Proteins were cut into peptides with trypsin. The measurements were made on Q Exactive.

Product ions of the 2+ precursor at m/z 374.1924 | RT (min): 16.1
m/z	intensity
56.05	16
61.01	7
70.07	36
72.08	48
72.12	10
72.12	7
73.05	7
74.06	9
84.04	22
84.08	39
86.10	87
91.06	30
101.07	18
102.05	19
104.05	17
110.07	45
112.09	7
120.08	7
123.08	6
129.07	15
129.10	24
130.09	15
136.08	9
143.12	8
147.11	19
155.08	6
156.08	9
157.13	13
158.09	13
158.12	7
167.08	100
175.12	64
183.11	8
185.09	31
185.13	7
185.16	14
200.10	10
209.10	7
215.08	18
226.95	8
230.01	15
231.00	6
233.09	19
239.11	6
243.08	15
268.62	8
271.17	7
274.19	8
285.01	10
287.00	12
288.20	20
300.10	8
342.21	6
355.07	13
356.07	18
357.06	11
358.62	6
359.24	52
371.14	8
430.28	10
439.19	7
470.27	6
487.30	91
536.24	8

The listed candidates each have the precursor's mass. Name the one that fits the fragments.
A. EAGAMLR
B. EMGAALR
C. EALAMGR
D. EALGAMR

B, peptide EMGAALR. The b and y ion matches total 2 for A, 5 for B, 1 for C and 1 for D.

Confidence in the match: very high
Assigned peaks: 175.12 -> y1, 288.20 -> y2, 359.24 -> y3, 430.28 -> y4, 487.30 -> y5, 158.09 -> y1-NH3, 271.17 -> y2-NH3, 342.21 -> y3-NH3, 470.27 -> y5-NH3, 243.08 -> b2-H2O, 300.10 -> b3-H2O, 371.14 -> b4-H2O, 102.05 -> a1, 233.09 -> a2, 200.10 -> int GAA, 84.04 -> Imm-E-H2O, 86.10 -> Imm-L/I, 104.05 -> Imm-M, 112.09 -> Imm-R-NH3